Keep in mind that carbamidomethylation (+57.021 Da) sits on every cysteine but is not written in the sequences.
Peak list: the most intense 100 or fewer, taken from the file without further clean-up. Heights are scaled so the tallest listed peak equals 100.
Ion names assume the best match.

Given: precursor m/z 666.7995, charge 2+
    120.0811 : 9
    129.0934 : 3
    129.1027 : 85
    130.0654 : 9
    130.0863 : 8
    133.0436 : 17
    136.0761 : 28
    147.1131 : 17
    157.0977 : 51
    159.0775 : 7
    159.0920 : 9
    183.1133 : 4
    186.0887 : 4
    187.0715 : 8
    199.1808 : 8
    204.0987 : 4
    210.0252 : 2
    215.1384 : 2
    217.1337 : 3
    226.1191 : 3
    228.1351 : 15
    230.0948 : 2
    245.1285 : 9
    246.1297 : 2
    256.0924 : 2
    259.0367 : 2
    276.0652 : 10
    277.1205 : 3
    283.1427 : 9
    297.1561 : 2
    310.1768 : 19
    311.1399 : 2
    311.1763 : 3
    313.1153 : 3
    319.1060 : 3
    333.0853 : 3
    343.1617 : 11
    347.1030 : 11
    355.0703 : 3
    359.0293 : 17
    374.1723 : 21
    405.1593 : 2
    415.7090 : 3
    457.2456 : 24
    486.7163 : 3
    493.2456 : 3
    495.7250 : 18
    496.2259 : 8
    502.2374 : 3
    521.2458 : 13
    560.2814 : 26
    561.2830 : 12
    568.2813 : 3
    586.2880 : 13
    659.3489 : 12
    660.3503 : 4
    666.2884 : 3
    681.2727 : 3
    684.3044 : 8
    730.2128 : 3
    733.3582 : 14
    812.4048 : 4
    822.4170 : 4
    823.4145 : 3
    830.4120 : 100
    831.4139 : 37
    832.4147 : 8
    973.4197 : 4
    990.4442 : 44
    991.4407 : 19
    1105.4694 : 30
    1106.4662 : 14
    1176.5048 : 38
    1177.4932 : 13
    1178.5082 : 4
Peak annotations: immonium F 120.08; a2+ 129.10; y1-NH3+ 130.09; immonium C(cam) 133.04; immonium Y 136.08; y1+ 147.11; b2+ 157.10; int. AD-CO 159.08; int. AD 187.07; int. PF-CO 217.13; b3+ 228.14; int. PF 245.13; int. PF isotope 246.13; int. DC 276.07; int. FE 277.12; int. FY-CO 283.14; y2+ 310.18; int. FY 311.14; b4+ 343.16; int. ADC 347.10; int. PFE 374.17; int. CPF 405.16; y6++ 415.71; y3+ 457.25; y7-H2O++ 486.72; y7++ 495.73; y7++ isotope 496.23; y4-H2O+ 568.28; y4+ 586.29; int. PFEFY 684.30; y5+ 733.36; y6-H2O+ 812.40; y6+ 830.41; y6+ isotope 831.41; y6+ 2nd isotope 832.41; y7-NH3+ 973.42; y7+ 990.44; y7+ isotope 991.44; y8+ 1105.47; y8+ isotope 1106.47; y9+ 1176.50
First choice: GVADCPFEFYK, high, 99%
Modifications: only the fixed ones | Elemental formula: C62H85N13O18S | Monoisotopic mass: 1331.5856 Da | Mass error: -0.9 ppm | Share of listed intensity explained: 79% | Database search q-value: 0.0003 | Residues whose order the peaks leave open: G1-V2

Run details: The peptides result from digestion with trypsin. Instrument: Q Exactive (fragmentation by HCD).